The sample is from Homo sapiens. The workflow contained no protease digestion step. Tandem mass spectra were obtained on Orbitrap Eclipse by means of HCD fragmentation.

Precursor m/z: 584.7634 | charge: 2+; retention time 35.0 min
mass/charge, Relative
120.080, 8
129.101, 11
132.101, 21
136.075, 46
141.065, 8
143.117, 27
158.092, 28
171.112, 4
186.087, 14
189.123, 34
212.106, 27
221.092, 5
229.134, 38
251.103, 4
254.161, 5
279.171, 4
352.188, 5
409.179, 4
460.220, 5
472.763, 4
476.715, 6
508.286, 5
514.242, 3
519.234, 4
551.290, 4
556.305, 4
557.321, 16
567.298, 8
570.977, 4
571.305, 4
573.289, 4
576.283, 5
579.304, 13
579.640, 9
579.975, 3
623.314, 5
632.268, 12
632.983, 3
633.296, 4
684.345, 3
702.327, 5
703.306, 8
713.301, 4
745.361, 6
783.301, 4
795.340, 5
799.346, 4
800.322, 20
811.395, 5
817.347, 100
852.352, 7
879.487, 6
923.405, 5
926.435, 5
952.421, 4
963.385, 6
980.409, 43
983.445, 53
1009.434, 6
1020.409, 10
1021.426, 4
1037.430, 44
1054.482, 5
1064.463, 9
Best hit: NAGDRSTDYGI [99%]
Molecular formula: C47H73N15O20
Theoretical neutral mass: 1167.5156 Da
Precursor mass error: -2.9 ppm
Explained intensity: 61%
Backbone bonds with an ion: 9 of 10
Source protein: Lysozyme C (LYZ, P61626)
Location: 64-74
Measured neutral mass: 1167.512 Da
Peaks accounted for:
mz,ion
817.347,b8+
983.445,y9+
136.075,immonium Y
1037.430,b10+
980.409,b9+
189.123,y2+
158.092,a2+
132.101,y1+
800.322,b8-NH3+
186.087,b2+
1020.409,b10-NH3+
963.385,b9-NH3+
1009.434,a10+
811.395,y7+
221.092,int. YG
702.327,b7+
926.435,y8+
1054.482,y10+
460.220,int. DRST
352.188,y3+
799.346,b8-H2O+
519.234,y10-NH3++
409.179,b8++
171.112,y2-H2O+
514.242,b5+